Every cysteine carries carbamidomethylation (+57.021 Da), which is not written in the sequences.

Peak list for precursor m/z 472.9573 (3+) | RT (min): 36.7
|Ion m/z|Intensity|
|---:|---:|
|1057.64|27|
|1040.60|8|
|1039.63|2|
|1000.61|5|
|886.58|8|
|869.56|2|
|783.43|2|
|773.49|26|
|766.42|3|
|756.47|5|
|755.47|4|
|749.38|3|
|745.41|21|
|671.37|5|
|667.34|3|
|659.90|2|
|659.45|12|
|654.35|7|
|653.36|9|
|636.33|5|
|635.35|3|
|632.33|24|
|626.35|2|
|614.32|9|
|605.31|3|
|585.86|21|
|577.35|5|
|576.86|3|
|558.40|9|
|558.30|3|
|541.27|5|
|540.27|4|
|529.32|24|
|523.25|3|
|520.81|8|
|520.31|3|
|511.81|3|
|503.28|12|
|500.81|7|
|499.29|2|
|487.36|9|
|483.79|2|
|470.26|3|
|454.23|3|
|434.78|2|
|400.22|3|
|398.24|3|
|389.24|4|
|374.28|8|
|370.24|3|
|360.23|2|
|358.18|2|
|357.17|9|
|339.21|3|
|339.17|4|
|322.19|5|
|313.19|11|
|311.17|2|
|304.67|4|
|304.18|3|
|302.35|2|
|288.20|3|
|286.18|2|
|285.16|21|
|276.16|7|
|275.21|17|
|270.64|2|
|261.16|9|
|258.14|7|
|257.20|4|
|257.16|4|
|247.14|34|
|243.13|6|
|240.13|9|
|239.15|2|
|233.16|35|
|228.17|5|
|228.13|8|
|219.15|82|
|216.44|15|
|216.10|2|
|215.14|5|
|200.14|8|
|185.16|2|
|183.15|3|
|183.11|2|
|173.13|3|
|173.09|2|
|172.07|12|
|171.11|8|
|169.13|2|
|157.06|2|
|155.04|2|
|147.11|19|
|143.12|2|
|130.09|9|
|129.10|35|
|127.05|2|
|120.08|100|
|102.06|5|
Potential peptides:
* VFIGNLNTALVKK - high, 90%
* VFIGNLNTAIVKK - very low, 10%
Calculated mass: 1415.8500 Da
Matched intensity: 68%
Neutral mass: 1415.850 Da
Labelled peaks (best match): 147.11 -> y1; 275.21 -> y2; 374.28 -> y3; 487.36 -> y4; 558.40 -> y5; 659.45 -> y6; 773.49 -> y7; 886.58 -> y8; 1000.61 -> y9; 500.81 -> y9(2+); 1057.64 -> y10; 529.32 -> y10(2+); 585.86 -> y11(2+); 247.14 -> b2; 360.23 -> b3; 129.10 -> y1-H2O; 130.09 -> y1-NH3; 257.20 -> y2-H2O; 755.47 -> y7-H2O; 756.47 -> y7-NH3; 434.78 -> y8-H2O(2+); 1039.63 -> y10-H2O; 1040.60 -> y10-NH3; 520.31 -> y10-H2O(2+); 520.81 -> y10-NH3(2+); 576.86 -> y11-H2O(2+); 577.35 -> y11-NH3(2+); 219.15 -> a2; 143.12 -> internal IG-CO; 171.11 -> internal IG; 172.07 -> internal GN; 173.09 -> internal TA; 200.14 -> internal NL-CO; 216.10 -> internal NT; 228.13 -> internal NL; 228.17 -> internal VK; 233.16 -> internal FI-CO; 261.16 -> internal FI; 285.16 -> internal IGN; 398.24 -> internal IGNL; 400.22 -> internal LNTA; 120.08 -> Imm-F

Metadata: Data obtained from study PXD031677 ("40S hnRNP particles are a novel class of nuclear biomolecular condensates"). organism=Homo sapiens. Proteins were cut into peptides with trypsin.